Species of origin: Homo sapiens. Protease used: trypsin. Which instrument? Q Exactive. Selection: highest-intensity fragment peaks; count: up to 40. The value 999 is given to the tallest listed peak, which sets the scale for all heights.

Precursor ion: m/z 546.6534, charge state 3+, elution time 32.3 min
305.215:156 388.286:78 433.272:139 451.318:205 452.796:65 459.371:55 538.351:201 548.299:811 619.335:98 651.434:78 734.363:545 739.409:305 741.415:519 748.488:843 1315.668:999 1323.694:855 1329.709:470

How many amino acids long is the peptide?
Length: 9 residues.

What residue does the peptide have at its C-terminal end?
Lysine (K).

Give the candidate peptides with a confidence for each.
[TMTpro]-QDADRPLSK[TMTpro]
Confidence in the match: near certain
Other contenders: nothing close

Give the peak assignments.
  305.22 tag ion
  433.27 b1
  451.32 y1
  452.80 y5^2
  538.35 y2
  548.30 b2
  619.34 b3
  651.43 y3
  734.36 b4
  748.49 y4

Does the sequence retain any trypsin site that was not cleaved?
Zero.

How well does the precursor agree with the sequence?
Against the calculated m/z of 546.6537, the error is -0.6 ppm.